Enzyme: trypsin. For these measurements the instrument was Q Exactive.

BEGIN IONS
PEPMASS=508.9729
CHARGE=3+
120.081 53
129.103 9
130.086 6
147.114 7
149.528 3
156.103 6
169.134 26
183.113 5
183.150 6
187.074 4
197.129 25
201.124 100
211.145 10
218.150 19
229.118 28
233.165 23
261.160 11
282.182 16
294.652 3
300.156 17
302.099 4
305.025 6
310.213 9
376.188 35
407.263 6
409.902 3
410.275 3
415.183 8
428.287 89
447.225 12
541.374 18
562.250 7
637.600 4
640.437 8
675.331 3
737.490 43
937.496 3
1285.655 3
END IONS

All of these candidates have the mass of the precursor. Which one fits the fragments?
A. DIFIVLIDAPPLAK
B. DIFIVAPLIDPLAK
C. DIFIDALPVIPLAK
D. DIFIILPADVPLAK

Chosen: C (DIFIDALPVIPLAK). In terms of matched b and y ions, the counts are 5 for A, 5 for B, 9 for C and 5 for D.

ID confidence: 0.99
Marked peaks: 120.081 [F immonium]; 129.103 [y1-H2O]; 130.086 [y1-NH3]; 147.114 [y1]; 169.134 [internal-PV-CO]; 183.150 [internal-LP-CO]; 197.129 [internal-PV]; 201.124 [a2]; 211.145 [internal-LP]; 218.150 [y2]; 229.118 [b2]; 233.165 [internal-IF-CO]; 261.160 [internal-IF]; 282.182 [internal-ALP]; 300.156 [internal-IDA]; 310.213 [internal-LPV]; 376.188 [b3]; 407.263 [internal-PVIP]; 410.275 [y4-H2O]; 428.287 [y4]; 447.225 [internal-FIDA]; 541.374 [y5]; 640.437 [y6]; 675.331 [b6]; 737.490 [y7]